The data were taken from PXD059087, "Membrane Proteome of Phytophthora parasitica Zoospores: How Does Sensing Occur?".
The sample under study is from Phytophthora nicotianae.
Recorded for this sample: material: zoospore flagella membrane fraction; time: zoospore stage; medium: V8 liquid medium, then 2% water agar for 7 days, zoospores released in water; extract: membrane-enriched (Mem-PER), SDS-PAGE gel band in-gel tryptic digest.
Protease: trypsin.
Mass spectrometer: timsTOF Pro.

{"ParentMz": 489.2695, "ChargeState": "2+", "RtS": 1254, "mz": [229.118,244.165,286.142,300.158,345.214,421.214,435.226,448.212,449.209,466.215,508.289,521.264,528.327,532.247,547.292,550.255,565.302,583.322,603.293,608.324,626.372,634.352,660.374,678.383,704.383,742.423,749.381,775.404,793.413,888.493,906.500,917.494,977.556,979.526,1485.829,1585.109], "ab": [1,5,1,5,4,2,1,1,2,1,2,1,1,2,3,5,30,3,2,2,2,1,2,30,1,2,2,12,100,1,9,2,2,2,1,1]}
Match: ALDLGYTPK
Probability: 99%
Modified residues: none; Formula: C45H72N10O14; Calculated mass: 976.5229 Da; Bonds covered: 7 of 8; Measured neutral mass: 976.524 Da
Labelled peaks: {"y7": 793.413, "y5": 565.302, "y6": 678.383, "y7-H2O": 775.404, "y8": 906.500, "b3": 300.158, "y2": 244.165, "y3": 345.214, "y5-H2O": 547.292, "y6-H2O": 660.374, "y4": 508.289, "internal-DLGY": 449.209, "y8-H2O": 888.493, "internal-DLG": 286.142, "internal-LGYT": 435.226, "internal-LD": 229.118}